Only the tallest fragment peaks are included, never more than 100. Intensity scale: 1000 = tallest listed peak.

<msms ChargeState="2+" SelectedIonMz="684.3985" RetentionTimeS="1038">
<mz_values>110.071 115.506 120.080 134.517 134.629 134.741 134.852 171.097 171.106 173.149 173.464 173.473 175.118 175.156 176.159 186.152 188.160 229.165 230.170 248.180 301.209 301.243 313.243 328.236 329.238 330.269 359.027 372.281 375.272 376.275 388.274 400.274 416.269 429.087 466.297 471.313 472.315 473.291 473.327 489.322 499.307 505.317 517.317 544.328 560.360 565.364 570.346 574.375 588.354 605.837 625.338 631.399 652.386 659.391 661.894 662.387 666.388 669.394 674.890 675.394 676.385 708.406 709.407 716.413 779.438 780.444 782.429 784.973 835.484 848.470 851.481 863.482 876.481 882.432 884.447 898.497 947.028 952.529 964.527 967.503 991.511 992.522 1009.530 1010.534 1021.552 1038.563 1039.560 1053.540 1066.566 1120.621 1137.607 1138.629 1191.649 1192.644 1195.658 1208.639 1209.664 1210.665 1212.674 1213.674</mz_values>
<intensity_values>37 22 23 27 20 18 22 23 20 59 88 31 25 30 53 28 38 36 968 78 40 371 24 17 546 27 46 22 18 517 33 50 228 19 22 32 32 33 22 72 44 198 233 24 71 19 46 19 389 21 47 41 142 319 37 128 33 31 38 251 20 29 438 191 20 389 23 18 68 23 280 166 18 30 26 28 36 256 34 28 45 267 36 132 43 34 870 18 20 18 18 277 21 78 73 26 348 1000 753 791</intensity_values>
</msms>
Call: (tmt)-VSTAAGFEK(tmt) (confidence 99%)
Modifications: a TMT 6/10/11-plex tag on the N-terminus and a TMT 6/10/11-plex tag on K9; Molecular formula: C56[13C]8H104N12[15N]2O18; Monoisotopic mass: 1366.7862 Da; Mass error: -2.7 ppm; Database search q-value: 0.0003; Protein: Valine--tRNA ligase, mitochondrial (CTHT_0011860, G0S102); Residues: 900-908
Peak annotations:
376.28,y1+
505.32,y2+
652.39,y3+
709.41,y4+
780.44,y5+
851.48,y6+
952.53,y7+
1039.56,y8+
329.24,b1+
416.27,b2+
517.32,b3+
588.35,b4+
659.39,b5+
716.41,b6+
863.48,b7+
992.52,b8+
1021.55,y8-H2O+
499.31,b3-H2O+
570.35,b4-H2O+
301.24,a1+
388.27,a2+
489.32,a3+
560.36,a4+
631.40,a5+
835.48,a7+
964.53,a8+
675.39,precursor-H2O++
120.08,F immonium
230.17,intact tag

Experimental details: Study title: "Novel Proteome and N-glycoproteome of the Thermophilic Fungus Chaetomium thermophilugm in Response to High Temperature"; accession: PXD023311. Biological source: Thermochaetoides thermophila. Mycelium ground in liquid nitrogen, phenol extraction, trypsin digestion, TMT-10plex labelling, high-pH reversed-phase fractionation; HILIC glycopeptide enrichment with PNGase F deglycosylation; nanoLC-MS/MS data-dependent acquisition on Orbitrap. Conditions of this sample: strain: CGMCC 3.17990; material: mycelium; medium: CCM medium; time: 3 days growth; temperature: 30, 50 and 55 °C mixed in one TMT set; fraction: 6. The protease here was trypsin. Precursors were fragmented using HCD; instrument: Q Exactive Plus.